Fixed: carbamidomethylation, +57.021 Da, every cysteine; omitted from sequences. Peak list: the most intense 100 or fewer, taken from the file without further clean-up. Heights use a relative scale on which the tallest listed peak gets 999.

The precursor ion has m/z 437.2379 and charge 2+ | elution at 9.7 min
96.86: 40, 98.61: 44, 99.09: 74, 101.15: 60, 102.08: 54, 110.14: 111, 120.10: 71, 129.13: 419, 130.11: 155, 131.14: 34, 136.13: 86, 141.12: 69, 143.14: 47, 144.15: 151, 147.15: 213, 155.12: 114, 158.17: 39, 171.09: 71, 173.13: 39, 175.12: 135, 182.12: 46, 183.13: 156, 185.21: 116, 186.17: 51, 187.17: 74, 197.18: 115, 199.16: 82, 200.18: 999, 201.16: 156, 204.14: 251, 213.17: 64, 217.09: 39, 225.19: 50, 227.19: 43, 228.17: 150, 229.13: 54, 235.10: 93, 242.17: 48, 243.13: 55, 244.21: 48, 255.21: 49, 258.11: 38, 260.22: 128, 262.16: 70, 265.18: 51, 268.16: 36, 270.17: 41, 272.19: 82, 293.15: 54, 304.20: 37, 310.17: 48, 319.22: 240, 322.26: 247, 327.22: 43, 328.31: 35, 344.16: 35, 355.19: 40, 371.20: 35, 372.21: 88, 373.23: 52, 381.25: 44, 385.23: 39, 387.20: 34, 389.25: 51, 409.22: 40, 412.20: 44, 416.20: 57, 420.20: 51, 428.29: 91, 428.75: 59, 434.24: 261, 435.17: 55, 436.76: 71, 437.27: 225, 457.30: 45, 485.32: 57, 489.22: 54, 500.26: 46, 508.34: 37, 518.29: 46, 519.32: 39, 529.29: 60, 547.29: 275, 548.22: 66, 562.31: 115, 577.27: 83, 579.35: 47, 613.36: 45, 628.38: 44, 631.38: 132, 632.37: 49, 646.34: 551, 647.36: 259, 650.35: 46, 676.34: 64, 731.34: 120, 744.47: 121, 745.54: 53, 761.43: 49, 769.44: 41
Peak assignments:
147.15 → y1
204.14 → y2
319.22 → y3
434.24 → y4
547.29 → y5
646.34 → y6
228.17 → b2
327.22 → b3
129.13 → y1-H2O
187.17 → y2-NH3
416.20 → y4-H2O
529.29 → y5-H2O
628.38 → y6-H2O
310.17 → b3-NH3
200.18 → a2
428.29 → precursor-H2O(2+)
435.17 → y4 13C
548.22 → y5 13C
647.36 → y6 13C
Shortlist:
* NIVIDDGK: 99%
Mods: none
Elemental formula: C37H64N10O14
Mass error: +1.0 ppm
Intensity explained: 42%
Bonds covered: 6 of 7
Protein: Dihydropyrimidinase (Nmar_0214, A9A2Y2)
Residues: 22-29
Order taken from the database: N1-I2

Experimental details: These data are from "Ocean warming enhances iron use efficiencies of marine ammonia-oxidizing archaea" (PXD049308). The material is from Nitrosopumilus maritimus SCM1. Conditions of this sample: strain: SCM1; material: whole cells; medium: trace metal clean medium with 1 mM ammonia. Cleaved with trypsin. Instrument | Orbitrap Fusion. The fragment scans are low resolution (about ±0.5 m/z).